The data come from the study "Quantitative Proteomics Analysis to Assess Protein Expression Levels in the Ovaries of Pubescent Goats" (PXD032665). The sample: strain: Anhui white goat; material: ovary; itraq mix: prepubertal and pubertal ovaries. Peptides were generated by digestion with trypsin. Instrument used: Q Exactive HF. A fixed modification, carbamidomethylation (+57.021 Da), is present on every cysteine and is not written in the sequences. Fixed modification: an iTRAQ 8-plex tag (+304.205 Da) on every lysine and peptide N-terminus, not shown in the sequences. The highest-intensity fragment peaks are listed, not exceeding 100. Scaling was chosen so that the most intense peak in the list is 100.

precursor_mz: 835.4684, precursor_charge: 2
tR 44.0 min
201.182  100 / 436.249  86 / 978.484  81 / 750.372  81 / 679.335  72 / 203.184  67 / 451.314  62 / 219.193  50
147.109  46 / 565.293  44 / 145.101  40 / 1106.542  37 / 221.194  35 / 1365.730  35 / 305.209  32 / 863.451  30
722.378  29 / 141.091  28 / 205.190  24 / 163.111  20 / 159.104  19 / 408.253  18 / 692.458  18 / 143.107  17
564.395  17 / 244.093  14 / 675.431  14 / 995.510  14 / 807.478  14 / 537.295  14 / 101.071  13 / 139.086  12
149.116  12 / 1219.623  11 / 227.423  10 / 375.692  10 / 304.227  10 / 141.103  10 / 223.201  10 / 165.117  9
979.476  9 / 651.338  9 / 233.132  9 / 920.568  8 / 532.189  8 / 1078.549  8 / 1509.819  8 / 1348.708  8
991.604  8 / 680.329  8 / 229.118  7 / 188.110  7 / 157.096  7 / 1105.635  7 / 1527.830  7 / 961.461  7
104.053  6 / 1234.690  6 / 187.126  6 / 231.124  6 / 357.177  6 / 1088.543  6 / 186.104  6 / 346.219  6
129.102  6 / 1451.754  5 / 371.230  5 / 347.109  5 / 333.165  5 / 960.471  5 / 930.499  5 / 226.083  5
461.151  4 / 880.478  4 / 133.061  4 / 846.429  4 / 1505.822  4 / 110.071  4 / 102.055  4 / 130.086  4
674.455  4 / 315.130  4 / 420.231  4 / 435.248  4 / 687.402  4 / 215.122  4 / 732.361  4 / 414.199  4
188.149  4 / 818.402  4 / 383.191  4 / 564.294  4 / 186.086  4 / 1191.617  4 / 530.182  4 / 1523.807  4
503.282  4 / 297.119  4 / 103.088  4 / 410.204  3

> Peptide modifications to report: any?
None.

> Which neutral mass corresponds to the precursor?
Taking the proton mass 1.00728 off the m/z and then multiplying by 2 gives 1668.922 Da.

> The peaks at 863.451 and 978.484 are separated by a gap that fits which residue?
The gap equals 115.033 and corresponds to aspartate (D), which has a residue mass of 115.027.

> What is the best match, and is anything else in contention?
MENALDQLK
P(correct): 0.99
Other contenders: none found

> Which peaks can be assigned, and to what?
436.25 is b(1), 978.48 is b(6), 750.37 is b(4), 679.34 is b(3), 451.31 is y(1), 565.29 is b(2), 1106.54 is b(7), 305.21 is cleaved tag, 863.45 is b(5), 722.38 is a(4), 408.25 is a(1), 692.46 is y(3), 564.40 is y(2), 244.09 is internal-EN, 675.43 is y(3)-NH3, 807.48 is y(4), 537.30 is a(2), 101.07 is Imm-Q, 1219.62 is b(8), 651.34 is a(3), 920.57 is y(5), 1078.55 is a(7), 991.60 is y(6), 229.12 is internal-LD, 1105.64 is y(7), 961.46 is b(6)-NH3, 104.05 is Imm-M, 1234.69 is y(8), 357.18 is internal-LDQ, 1088.54 is b(7)-H2O, 960.47 is b(6)-H2O, 226.08 is internal-EN-H2O, 846.43 is b(5)-NH3, 102.06 is Imm-E, 315.13 is internal-ENA, 732.36 is b(4)-H2O, 414.20 is internal-NALD, 186.09 is internal-NA, 297.12 is internal-ENA-H2O